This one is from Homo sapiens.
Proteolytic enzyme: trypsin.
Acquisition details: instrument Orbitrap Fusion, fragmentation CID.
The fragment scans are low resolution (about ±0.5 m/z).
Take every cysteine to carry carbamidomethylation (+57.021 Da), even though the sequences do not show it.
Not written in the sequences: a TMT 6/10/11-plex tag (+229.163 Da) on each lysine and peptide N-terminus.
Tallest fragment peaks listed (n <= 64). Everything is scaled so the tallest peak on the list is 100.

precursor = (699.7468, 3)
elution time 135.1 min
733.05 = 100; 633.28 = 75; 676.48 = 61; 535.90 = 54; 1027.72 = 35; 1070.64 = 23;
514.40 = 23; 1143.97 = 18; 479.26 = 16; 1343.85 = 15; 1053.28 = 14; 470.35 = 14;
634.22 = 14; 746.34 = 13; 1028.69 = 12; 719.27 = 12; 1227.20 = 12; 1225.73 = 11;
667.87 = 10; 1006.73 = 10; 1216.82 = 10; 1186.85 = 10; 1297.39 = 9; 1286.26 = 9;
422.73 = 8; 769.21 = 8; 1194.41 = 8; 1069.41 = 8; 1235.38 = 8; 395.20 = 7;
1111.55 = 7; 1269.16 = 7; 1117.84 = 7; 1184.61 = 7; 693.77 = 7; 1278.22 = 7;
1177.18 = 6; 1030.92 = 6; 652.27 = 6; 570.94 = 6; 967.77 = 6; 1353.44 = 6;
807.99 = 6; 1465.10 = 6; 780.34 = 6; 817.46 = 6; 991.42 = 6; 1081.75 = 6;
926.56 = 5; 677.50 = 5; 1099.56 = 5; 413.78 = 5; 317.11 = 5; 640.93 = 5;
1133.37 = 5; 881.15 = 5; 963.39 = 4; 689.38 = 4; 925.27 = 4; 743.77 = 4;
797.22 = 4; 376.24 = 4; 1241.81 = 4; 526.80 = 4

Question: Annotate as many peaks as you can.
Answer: 733.05 b11 2+, 633.28 y3, 676.48 b10 2+, 535.90 b7 2+, 1027.72 y7, 1070.64 b7, 514.40 y7 2+, 479.26 b6 2+, 634.22 y3 isotope, 746.34 y4, 1028.69 y7 isotope, 667.87 b10-NH3 2+ or b10-H2O 2+, 422.73 b5 2+, 693.77 precursor-H2O 3+, 570.94 y8 2+, 817.46 y5, 317.11 y3 2+, 640.93 b9 2+, 376.24 y1, 526.80 b7-H2O 2+

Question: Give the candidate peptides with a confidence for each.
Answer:
1. VYQHSIIPLALPCK [99%]

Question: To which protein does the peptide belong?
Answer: Tensin-1 (TNS1, Q9HBL0), residues 1658 to 1671.

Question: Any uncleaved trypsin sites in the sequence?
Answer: Missed cleavages: none.

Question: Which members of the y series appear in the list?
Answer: y1, y3, y4, y5, y7 and y8.